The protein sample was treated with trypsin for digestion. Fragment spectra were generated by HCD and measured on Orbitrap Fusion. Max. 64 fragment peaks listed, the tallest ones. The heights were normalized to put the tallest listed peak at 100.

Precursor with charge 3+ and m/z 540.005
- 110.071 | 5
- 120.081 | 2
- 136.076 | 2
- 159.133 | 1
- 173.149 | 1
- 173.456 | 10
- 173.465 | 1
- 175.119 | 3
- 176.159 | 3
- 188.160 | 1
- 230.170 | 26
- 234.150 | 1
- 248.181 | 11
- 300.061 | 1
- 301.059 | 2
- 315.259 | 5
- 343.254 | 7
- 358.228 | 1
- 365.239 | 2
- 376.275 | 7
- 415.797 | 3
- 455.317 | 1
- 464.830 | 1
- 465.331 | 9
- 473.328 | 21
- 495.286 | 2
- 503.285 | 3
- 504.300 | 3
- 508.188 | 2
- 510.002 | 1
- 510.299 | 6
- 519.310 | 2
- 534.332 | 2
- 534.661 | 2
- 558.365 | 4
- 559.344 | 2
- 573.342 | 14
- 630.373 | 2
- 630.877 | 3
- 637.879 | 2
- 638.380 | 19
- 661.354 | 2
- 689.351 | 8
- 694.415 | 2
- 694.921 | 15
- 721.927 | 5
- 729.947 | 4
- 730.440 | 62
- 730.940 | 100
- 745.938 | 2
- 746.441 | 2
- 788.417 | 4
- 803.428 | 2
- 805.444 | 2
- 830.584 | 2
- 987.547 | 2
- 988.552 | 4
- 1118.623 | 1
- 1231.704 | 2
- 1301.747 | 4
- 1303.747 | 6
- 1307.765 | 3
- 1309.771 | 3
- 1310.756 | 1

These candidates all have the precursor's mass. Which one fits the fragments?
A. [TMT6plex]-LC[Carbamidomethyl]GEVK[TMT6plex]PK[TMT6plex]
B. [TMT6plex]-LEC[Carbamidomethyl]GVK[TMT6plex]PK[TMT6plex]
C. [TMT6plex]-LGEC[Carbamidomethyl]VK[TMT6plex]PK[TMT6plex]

A, sequence [TMT6plex]-LC[Carbamidomethyl]GEVK[TMT6plex]PK[TMT6plex].

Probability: 99%
Marked peaks: 230.170 [cleaved tag], 315.259 [a1], 343.254 [b1], 376.275 [y1], 415.797 [y3²⁺], 455.317 [y2-H2O], 465.331 [y4²⁺], 473.328 [y2], 503.285 [b2], 534.332 [prec-NH3³⁺], 534.661 [prec-NH3³⁺ 13C], 558.365 [y6²⁺], 573.342 [b6²⁺], 638.380 [y7²⁺], 661.354 [a4], 689.351 [b4], 788.417 [b5], 830.584 [y3]